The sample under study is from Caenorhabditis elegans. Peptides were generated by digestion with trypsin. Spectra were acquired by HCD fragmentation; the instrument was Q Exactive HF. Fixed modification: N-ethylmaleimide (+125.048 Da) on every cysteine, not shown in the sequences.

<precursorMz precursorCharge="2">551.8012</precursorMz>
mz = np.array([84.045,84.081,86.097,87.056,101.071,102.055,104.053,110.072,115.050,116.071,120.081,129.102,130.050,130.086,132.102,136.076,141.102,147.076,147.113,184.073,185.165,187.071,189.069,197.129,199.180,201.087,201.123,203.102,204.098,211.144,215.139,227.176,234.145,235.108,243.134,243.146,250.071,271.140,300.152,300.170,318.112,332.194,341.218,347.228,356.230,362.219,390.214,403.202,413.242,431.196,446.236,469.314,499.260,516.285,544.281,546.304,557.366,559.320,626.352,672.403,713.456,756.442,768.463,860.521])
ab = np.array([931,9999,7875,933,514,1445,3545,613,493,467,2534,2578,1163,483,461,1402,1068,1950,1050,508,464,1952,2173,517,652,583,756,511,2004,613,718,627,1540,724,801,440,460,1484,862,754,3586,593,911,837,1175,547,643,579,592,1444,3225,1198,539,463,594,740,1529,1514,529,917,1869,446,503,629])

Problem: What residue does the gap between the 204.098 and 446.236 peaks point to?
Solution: The match is lysine (K) with a diglycine remnant of ubiquitin: gap 242.138, residue mass 242.138.

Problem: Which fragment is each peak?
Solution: imm E-H2O 84.045, imm L/I 86.097, imm Q 101.071, imm E 102.055, imm M 104.053, y1-NH3 130.050, y1 147.076, y2-NH3 187.071, b2 189.069, y2 204.098, b3 318.112, a4 403.202, internal-GELL 413.242, b4 431.196, y3 446.236, internal-LLK(+114.04) 469.314, a5 516.285, b5 544.281, y4 559.320, y5 672.403, y6-NH3 768.463

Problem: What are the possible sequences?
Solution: MGELLLK(+114.04)GQ
Reliability: 99%
Competing matches: none

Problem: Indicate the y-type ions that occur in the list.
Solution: y1, y2, y3, y4 and y5.

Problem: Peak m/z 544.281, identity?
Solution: The ion at m/z 544.281 is b5, corresponding to the first 5 residues (MGELL), charge 1+.